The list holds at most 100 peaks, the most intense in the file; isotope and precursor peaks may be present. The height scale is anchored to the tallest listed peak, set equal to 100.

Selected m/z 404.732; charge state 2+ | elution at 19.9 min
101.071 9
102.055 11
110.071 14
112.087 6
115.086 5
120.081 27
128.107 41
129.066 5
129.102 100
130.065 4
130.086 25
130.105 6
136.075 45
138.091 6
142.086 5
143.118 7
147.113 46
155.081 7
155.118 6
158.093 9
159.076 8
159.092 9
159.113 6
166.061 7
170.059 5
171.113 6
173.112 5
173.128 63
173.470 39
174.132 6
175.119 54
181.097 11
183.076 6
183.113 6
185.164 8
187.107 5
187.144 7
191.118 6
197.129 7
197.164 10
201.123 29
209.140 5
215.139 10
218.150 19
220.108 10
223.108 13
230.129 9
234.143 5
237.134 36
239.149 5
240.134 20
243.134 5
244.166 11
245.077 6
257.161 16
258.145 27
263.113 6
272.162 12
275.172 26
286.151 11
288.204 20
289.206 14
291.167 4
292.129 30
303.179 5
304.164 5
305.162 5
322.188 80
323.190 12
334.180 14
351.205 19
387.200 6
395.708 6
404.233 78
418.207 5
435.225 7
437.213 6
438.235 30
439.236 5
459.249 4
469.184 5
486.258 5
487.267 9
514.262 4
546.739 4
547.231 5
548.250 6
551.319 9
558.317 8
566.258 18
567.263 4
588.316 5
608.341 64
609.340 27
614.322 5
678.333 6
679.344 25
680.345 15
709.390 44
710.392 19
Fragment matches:
147.11 y1 +K
275.17 y2 +Q
438.24 y3 +Y
551.32 y4 +L
608.34 y5 +G
709.39 y6 +T
201.12 b2 +VT
258.15 b3 +G
129.10 y1-H2O
130.09 y1-NH3
257.16 y2-H2O
183.11 b2-H2O
240.13 b3-H2O
173.13 a2
272.16 int TGL
435.23 int TGLY
101.07 immonium Q
136.08 immonium Y
130.11 y1-H2O isotope
174.13 a2 isotope
439.24 y3 isotope
609.34 y5 isotope
710.39 y6 isotope
Proposed sequence: VTGLYQK [99%]
Modified residues: none | Formula: C37H61N9O11 | Calculated mass: 807.4491 Da | Matched intensity: 40% | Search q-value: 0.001 | Measured neutral mass: 807.449 Da

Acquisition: The sample under study is from Sus scrofa. The peptides come from proteins digested with trypsin. Instrument for these spectra: Orbitrap Fusion.